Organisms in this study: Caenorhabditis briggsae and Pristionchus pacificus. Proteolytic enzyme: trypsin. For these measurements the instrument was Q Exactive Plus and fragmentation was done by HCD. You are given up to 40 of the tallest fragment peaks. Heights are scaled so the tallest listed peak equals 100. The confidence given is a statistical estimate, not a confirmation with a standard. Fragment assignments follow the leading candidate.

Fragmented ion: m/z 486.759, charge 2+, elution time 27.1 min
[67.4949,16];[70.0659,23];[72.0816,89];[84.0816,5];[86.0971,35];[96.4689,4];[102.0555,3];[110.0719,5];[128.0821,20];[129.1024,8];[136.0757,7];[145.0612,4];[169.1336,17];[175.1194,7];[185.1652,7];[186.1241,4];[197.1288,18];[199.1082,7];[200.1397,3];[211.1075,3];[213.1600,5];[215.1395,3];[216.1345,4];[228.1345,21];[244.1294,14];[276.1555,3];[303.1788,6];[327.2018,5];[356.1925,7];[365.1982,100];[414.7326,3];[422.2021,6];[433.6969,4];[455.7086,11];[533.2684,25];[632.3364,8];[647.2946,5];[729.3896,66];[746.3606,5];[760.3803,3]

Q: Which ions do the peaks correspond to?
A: 175.1194 = y1 +R; 303.1788 = y2 +Q; 533.2684 = y4 +TE; 632.3364 = y5 +V; 729.3896 = y6 +P; 365.1982 = y6^2+; 414.7326 = y7^2+ +V; 145.0612 = b2 +SG; 244.1294 = b3 +V; 356.1925 = y6-H2O^2+; 216.1345 = a3; 169.1336 = internal VP-CO; 197.1288 = internal VP; 70.0659 = imm. P; 72.0816 = imm. V; 102.0555 = imm. E

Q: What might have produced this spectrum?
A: SGVPVTEQR
Reliability: 99%
Alternatives: none close